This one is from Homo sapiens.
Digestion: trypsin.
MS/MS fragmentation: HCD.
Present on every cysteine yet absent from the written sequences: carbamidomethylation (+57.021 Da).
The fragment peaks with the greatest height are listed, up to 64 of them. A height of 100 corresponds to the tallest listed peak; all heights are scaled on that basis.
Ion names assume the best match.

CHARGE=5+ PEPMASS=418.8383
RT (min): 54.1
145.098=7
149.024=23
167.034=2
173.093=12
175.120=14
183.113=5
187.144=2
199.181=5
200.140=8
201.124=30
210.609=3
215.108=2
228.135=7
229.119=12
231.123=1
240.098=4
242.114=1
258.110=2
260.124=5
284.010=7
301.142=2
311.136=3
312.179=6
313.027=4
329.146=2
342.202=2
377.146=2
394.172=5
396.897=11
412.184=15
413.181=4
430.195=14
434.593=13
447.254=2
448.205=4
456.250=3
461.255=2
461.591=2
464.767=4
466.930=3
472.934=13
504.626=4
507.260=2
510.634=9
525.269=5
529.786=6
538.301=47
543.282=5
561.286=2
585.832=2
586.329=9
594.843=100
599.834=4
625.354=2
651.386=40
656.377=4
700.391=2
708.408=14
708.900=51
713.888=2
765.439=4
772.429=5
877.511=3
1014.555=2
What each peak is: 594.843: y9^2+; 708.900: y11^2+; 538.301: y8^2+; 651.386: y10^2+; 201.124: internal LN[+0.9840]-CO; 175.120: y1; 430.195: b5-H2O; 434.593: y10^3+; 472.934: y11^3+; 229.119: internal LN[+0.9840]; 173.093: b2; 396.897: y9^3+; 510.634: y12^3+; 586.329: y9-NH3^2+; 145.098: a2; 529.786: y8-NH3^2+; 312.179: y2; 260.124: b3; 543.282: b6-H2O; 772.429: y6; 765.439: y12^2+; 464.767: y7^2+; 448.205: b5; 456.250: y7-NH3^2+; 342.202: internal LLN[+0.9840]; 561.286: b6; 329.146: b4-H2O; 700.391: y11-NH3^2+; 461.255: internal FGQK; 625.354: y5; 242.114: b3-H2O
Best match: TASSTLLN[+0.9840]ILFRFGQKHR
Probability: 95%
Calculated mass: 2089.1433 Da; Precursor mass error: +5.7 ppm; Neutral mass: 2089.155 Da; Order not shown by the fragments: T1-A2, S4-T5, G14-K16